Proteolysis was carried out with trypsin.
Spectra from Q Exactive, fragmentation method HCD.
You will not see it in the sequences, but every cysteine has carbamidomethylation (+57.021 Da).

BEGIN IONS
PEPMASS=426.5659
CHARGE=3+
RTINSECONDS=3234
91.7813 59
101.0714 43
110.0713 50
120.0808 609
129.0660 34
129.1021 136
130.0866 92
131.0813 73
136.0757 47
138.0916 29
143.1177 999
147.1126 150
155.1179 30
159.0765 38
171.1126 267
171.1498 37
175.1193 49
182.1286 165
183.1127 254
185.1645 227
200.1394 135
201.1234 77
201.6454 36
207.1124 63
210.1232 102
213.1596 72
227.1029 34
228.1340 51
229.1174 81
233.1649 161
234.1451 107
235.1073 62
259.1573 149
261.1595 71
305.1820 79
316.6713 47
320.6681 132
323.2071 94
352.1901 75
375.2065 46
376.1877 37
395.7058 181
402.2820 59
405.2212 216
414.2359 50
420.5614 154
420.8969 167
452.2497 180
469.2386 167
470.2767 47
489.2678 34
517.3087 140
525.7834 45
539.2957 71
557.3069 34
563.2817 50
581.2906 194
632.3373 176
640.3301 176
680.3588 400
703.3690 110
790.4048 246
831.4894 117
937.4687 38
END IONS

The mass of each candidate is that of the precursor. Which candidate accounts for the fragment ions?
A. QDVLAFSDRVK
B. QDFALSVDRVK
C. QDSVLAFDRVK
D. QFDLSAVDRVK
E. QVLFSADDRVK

QVLFSADDRVK, option E. Ion types: b and y; matched: 5 for A, 5 for B, 5 for C, 5 for D and 15 for E.

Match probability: 99%
Assigned peaks: 120.0808: imm. F, 790.4048: y7+, 395.7058: y7++, 632.3373: y5+, 420.8969: prec-H2O+++ 13C, 469.2386: y8++, 420.5614: prec-H2O+++, 147.1126: y1+, 259.1573: y4++, 517.3087: y4+, 129.1021: y1-H2O+, 200.1394: a2+, 703.3690: y6+, 210.1232: b2-H2O+, 323.2071: b3-H2O+, 130.0866: y1-NH3+, 352.1901: y6++, 402.2820: y3+, 228.1340: b2+, 316.6713: y5++, 470.2767: b4-H2O+, 525.7834: y9++, 101.0714: a1+, 937.4687: y8+, 201.6454: y3++, 557.3069: b5-H2O+